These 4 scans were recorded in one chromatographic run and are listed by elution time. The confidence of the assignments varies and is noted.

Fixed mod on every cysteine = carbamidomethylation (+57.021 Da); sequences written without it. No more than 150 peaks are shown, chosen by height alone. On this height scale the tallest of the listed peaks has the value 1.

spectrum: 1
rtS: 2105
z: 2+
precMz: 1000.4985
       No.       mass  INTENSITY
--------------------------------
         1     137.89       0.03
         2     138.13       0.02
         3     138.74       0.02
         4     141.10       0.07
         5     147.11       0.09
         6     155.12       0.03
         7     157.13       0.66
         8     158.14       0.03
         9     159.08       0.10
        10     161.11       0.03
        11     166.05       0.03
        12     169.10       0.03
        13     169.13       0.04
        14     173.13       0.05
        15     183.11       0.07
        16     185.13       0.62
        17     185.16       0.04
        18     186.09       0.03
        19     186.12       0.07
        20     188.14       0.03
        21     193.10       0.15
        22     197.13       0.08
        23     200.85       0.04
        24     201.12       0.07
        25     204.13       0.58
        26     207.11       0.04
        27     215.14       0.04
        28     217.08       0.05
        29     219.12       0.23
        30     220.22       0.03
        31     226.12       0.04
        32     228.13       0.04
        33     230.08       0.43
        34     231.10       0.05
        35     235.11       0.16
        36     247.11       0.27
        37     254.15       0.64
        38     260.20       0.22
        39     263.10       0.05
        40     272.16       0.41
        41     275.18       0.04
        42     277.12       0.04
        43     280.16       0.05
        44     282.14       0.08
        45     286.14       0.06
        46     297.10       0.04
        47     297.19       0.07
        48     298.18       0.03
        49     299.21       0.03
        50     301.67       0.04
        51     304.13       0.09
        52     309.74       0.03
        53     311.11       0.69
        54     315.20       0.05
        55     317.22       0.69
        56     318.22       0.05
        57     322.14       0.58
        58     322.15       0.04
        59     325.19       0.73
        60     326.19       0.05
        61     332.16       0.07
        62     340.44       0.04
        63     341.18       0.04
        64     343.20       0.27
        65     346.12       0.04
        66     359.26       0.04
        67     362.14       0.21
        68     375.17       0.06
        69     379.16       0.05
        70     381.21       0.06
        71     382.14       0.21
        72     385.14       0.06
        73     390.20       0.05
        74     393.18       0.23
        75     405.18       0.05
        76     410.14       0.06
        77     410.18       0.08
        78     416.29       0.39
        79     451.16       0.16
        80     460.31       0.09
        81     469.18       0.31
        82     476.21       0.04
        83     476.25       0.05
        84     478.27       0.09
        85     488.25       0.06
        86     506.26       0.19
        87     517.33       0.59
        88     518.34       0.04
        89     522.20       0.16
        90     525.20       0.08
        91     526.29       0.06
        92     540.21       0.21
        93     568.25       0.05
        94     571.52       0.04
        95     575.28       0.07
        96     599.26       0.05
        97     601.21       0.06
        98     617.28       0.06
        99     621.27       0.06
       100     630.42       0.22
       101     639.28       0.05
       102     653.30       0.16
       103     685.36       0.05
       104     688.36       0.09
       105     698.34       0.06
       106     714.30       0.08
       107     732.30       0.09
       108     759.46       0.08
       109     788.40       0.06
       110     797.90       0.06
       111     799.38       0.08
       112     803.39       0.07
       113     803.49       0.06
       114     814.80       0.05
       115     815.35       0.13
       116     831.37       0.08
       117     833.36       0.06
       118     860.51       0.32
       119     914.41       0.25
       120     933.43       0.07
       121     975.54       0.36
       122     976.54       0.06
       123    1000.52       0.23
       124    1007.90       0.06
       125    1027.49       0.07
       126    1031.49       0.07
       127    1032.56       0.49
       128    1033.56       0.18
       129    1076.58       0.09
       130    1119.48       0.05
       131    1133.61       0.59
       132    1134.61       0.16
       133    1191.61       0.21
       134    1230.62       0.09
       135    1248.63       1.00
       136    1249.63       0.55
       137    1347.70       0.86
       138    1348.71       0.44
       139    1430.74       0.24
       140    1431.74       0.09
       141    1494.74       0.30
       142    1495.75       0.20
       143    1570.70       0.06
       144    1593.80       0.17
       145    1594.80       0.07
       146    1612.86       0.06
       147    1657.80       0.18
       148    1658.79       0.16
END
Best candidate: none found
Observed mass: 1998.982 Da

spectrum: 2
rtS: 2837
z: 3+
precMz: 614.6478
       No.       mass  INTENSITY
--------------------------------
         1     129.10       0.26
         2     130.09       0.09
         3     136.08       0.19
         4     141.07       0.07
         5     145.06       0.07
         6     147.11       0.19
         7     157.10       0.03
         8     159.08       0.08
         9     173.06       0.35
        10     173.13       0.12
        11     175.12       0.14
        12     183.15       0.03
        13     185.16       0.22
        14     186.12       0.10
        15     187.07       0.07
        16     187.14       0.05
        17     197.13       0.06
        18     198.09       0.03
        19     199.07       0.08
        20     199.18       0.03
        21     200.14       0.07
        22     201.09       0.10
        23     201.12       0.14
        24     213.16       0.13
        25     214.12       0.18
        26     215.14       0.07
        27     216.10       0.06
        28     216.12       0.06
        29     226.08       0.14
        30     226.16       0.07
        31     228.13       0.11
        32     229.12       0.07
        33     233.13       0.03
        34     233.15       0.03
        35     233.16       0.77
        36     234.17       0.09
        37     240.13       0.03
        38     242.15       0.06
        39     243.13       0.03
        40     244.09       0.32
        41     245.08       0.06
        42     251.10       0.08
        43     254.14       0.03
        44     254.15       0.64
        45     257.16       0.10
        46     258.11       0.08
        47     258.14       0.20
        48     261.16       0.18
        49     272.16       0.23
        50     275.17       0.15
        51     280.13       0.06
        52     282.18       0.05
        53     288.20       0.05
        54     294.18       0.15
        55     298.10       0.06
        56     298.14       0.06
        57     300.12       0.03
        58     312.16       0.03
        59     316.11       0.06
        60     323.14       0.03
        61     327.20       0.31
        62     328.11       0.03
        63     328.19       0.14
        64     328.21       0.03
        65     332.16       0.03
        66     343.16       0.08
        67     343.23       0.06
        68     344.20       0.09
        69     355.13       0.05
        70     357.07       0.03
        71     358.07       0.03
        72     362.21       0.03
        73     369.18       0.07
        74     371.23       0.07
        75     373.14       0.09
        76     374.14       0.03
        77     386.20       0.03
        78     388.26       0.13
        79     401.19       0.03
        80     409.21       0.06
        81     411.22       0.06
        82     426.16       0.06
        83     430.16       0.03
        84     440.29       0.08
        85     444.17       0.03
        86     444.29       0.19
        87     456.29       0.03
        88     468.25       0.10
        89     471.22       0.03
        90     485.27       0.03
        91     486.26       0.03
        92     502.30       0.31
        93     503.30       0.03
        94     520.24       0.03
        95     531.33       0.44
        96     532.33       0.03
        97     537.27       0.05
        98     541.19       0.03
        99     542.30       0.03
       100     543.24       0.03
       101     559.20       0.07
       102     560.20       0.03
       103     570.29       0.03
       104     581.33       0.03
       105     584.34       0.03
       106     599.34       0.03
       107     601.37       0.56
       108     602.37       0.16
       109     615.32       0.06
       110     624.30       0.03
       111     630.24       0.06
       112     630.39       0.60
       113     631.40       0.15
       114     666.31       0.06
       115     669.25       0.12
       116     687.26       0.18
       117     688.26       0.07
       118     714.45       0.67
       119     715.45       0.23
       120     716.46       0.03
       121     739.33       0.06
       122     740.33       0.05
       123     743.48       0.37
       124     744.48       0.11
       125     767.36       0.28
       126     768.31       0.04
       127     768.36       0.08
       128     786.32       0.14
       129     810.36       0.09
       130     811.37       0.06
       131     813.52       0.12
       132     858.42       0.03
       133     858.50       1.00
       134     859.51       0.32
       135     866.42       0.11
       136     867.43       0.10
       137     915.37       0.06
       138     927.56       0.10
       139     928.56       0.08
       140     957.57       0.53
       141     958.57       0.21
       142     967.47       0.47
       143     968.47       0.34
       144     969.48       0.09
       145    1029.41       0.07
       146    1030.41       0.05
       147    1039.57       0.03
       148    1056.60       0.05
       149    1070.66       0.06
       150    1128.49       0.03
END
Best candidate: SGAEGSSE(-h2o)VENVIVNLQK - speculative; or SGAEGSS(-h2o)EVENVIVNLQK - speculative; or SGAEGS(-h2o)SEVENVIVNLQK - speculative; or SGAE(-h2o)GSSEVENVIVNLQK - speculative
The fragments leave the site open.
Observed mass: 1840.922 Da
Marked peaks (first sequence): 147.11 y1, 275.17 y2, 388.26 y3, 502.30 y4, 601.37 y5, 714.45 y6, 813.52 y7, 927.56 y8, 1056.60 y9, 145.06 b2, 216.10 b3, 687.26 b8, 786.32 b9, 915.37 b10, 1029.41 b11, 129.10 y1-H2O, 130.09 y1-NH3, 257.16 y2-H2O, 258.14 y2-NH3, 371.23 y3-NH3, 485.27 y4-NH3, 584.34 y5-NH3, 1039.57 y9-NH3, 198.09 b3-H2O, 669.25 b8-H2O, 258.11 internal GAE, 280.13 internal SE(-h2o)V-H2O, 298.14 internal SE(-h2o)V, 327.20 internal NVI, 343.16 internal VEN, 440.29 internal IVNL, 328.21 internal NVI isotope, 503.30 y4 isotope, 602.37 y5 isotope, 688.26 b8 isotope, 715.45 y6 isotope, 716.46 y6 2nd isotope, 928.56 y8 isotope, 1030.41 b11 isotope

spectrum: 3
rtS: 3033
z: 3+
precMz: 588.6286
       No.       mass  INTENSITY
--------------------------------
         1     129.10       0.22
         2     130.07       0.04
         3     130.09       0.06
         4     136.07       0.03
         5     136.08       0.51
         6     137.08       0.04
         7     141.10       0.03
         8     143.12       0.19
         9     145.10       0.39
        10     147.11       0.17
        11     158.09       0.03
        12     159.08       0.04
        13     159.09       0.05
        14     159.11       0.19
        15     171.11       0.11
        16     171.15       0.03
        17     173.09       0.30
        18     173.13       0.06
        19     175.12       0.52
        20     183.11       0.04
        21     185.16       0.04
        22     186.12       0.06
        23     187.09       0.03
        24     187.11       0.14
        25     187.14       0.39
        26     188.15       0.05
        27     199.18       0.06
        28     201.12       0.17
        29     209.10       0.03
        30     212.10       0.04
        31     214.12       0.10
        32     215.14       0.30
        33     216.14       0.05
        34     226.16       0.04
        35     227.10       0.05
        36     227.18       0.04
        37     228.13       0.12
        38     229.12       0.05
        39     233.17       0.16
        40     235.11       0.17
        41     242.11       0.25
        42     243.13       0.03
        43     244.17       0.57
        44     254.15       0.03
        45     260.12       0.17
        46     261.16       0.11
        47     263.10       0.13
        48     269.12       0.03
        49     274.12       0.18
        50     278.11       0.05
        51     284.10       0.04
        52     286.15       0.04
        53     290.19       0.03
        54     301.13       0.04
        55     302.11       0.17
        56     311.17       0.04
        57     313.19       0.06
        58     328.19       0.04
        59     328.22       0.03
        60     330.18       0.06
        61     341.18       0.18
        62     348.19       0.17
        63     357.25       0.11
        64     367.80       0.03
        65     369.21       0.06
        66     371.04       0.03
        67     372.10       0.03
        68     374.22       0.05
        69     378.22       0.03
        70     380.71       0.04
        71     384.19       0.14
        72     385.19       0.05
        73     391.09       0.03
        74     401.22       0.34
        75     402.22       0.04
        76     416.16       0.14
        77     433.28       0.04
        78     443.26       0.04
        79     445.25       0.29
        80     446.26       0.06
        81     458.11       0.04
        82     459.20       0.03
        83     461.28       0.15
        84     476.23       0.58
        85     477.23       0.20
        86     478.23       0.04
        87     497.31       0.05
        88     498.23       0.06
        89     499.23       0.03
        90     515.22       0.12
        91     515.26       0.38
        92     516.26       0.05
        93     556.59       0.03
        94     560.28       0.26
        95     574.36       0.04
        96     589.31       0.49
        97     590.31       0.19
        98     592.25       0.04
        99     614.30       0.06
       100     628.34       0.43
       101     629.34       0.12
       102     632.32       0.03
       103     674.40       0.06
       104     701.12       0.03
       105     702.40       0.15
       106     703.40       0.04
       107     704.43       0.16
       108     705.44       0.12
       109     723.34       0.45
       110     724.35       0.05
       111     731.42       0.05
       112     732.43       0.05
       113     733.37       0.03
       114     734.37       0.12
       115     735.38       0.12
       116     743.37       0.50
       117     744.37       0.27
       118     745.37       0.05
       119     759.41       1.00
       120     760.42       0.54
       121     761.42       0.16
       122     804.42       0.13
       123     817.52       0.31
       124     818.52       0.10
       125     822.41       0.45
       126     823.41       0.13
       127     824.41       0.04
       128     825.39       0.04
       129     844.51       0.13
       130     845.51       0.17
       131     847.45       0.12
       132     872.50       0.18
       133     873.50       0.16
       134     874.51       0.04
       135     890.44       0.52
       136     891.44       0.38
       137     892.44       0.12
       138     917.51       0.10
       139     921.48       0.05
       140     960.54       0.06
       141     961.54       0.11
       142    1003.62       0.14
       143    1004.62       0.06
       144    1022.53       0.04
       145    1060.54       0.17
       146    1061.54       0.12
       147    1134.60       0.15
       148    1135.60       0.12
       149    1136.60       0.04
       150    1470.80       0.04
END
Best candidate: NWN(deam)VVQTVVYDAAQR - tentative; or N(deam)WNVVQTVVYDAAQR - tentative
The fragments leave the site open.
Observed mass: 1762.864 Da
Marked peaks (first sequence): 175.12 y1, 374.22 y3, 445.25 y4, 560.28 y5, 723.34 y6, 822.41 y7, 921.48 y8, 1022.53 y9, 301.13 b2, 416.16 b3, 515.22 b4, 614.30 b5, 158.09 y1-NH3, 286.15 y2-NH3, 284.10 b2-NH3, 825.39 b7-H2O, 136.08 immonium Y, 159.09 immonium W, 137.08 immonium Y isotope, 446.26 y4 isotope, 724.35 y6 isotope, 823.41 y7 isotope, 824.41 y7 2nd isotope

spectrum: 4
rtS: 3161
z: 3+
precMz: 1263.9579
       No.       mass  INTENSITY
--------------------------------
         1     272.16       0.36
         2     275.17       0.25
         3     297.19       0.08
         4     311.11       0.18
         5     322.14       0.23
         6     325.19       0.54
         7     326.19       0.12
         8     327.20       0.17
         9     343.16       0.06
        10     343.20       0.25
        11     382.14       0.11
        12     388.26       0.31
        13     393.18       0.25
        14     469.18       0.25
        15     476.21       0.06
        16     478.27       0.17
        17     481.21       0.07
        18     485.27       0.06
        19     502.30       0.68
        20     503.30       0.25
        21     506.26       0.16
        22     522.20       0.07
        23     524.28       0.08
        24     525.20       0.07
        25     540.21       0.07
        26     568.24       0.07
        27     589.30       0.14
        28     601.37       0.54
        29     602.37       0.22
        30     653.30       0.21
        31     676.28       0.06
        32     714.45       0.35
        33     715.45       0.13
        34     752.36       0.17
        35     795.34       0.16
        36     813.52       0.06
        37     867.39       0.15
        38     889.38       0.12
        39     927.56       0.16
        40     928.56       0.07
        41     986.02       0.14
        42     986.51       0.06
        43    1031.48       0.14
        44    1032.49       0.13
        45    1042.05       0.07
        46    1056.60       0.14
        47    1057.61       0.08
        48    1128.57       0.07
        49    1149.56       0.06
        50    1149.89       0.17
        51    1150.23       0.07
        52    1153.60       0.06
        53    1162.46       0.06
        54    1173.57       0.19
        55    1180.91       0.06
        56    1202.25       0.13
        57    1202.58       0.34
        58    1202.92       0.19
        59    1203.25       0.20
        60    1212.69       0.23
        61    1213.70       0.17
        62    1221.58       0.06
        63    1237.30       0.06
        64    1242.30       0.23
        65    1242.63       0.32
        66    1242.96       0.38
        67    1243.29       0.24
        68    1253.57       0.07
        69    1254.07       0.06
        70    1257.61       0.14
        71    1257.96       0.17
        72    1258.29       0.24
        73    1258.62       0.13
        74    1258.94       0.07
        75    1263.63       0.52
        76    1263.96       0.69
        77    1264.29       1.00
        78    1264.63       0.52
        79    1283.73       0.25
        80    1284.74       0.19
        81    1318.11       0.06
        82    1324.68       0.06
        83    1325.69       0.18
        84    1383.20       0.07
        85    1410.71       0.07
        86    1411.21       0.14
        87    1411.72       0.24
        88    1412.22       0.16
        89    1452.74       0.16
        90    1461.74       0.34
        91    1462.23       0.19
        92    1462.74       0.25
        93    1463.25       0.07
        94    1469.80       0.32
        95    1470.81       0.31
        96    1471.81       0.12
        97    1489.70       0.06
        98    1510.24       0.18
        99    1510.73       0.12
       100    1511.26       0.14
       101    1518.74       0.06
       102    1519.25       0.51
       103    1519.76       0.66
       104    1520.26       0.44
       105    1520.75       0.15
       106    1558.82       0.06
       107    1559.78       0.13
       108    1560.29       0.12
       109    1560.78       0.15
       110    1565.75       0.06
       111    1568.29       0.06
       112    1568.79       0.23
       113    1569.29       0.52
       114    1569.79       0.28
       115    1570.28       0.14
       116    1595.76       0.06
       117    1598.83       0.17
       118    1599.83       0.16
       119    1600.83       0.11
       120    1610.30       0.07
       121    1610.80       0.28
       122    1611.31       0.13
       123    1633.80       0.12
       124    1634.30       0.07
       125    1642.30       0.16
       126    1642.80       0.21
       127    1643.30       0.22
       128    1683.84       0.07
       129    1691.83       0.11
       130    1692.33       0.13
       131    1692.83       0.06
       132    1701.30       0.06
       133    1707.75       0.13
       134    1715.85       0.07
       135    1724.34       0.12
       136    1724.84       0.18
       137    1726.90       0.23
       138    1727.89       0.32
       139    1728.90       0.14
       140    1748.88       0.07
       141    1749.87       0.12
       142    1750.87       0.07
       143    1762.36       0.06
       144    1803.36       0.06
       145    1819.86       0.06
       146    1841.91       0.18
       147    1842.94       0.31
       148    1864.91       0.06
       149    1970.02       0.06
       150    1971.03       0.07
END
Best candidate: AISAYMVDTGDTELTVLKSGAEGSSEVENVIVNLQK and a sodium ion in place of a proton (+21.982 Da), position not fixed by the fragments - tentative
Observed mass: 3788.852 Da
Marked peaks: 275.17 y2, 388.26 y3, 502.30 y4, 601.37 y5, 714.45 y6, 813.52 y7, 927.56 y8, 1056.60 y9, 1724.34 y32++, 1173.57 y33+++, 1202.58 y34+++, 272.16 b3, 343.20 b4, 506.26 b5, 1318.11 b26++, 485.27 y4-NH3, 1841.91 y18-H2O, 1970.02 y19-H2O, 1042.05 y20-H2O++, 1518.74 y29-H2O++, 1519.25 y29-NH3++, 1568.29 y30-H2O++, 1633.80 y31-H2O++, 325.19 b4-H2O, 478.27 a5, 1263.96 precursor+++, 322.14 internal SAY, 327.20 internal NVI, 343.16 internal VEN, 469.18 internal MVD(na)T, 326.19 b4-H2O isotope, 503.30 y4 isotope, 602.37 y5 isotope, 715.45 y6 isotope, 928.56 y8 isotope, 1057.61 y9 isotope, 1202.92 y34+++ isotope, 1203.25 y34+++ 2nd isotope, 1264.29 precursor+++ isotope, 1264.63 precursor+++ 2nd isotope, 1519.76 y29-NH3++ isotope, 1520.26 y29-NH3++ 2nd isotope, 1520.75 y29-NH3++ 3rd isotope, 1634.30 y31-H2O++ isotope, 1724.84 y32++ isotope, 1971.03 y19-H2O isotope

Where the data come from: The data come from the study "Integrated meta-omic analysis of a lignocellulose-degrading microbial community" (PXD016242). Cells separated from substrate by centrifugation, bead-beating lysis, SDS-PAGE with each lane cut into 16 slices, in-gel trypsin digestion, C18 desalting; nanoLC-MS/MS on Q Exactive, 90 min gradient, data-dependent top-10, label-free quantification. Digestion was done with trypsin. Mass spectrometer Q Exactive, fragmentation HCD.